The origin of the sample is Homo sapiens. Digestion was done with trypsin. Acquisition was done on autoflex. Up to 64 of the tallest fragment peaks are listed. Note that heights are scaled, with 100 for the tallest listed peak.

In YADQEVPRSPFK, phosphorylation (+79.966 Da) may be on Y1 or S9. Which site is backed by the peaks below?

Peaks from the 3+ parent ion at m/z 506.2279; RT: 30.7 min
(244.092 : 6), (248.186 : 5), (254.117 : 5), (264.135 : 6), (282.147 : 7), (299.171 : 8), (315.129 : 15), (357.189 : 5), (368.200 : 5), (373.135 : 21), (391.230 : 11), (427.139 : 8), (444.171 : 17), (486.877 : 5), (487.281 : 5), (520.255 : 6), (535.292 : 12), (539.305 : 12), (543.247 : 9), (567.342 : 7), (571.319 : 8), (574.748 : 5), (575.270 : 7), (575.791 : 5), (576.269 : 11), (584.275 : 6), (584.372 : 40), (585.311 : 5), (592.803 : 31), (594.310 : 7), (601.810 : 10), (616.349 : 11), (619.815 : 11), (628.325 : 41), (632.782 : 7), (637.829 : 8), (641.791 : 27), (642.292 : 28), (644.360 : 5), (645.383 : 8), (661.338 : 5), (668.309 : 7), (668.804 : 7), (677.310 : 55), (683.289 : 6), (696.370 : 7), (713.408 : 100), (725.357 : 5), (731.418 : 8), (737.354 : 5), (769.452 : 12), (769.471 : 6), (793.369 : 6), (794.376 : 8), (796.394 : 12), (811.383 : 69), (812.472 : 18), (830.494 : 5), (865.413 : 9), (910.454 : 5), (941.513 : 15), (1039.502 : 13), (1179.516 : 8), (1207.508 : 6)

A fit to y(10)²⁺ at 641.791, y(11)²⁺ at 677.310 and y(6) at 811.383 is obtained with S9 and not with Y1. The modification is on S9: YADQEVPRS(ph)PFK.

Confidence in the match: 0.99
Matched peaks:
244.092  int(DQ)
315.129  int(ADQ)
373.135  int(DQE)
391.230  y(3)
444.171  int(ADQE)
520.255  y(8)²⁺
535.292  y(9)-H3PO4²⁺
575.270  y(9)-H2O²⁺
584.275  y(9)²⁺
592.803  y(10)-H3PO4²⁺
616.349  y(5)-H3PO4
628.325  y(11)-H3PO4²⁺
632.782  y(10)-H2O²⁺
641.791  y(10)²⁺
642.292  y(10)²⁺ 13C
668.309  y(11)-H2O²⁺
668.804  y(11)-NH3²⁺
677.310  y(11)²⁺
713.408  y(6)-H3PO4
793.369  y(6)-H2O
811.383  y(6)
812.472  y(7)-H3PO4
910.454  y(7)
941.513  y(8)-H3PO4
1039.502  y(8)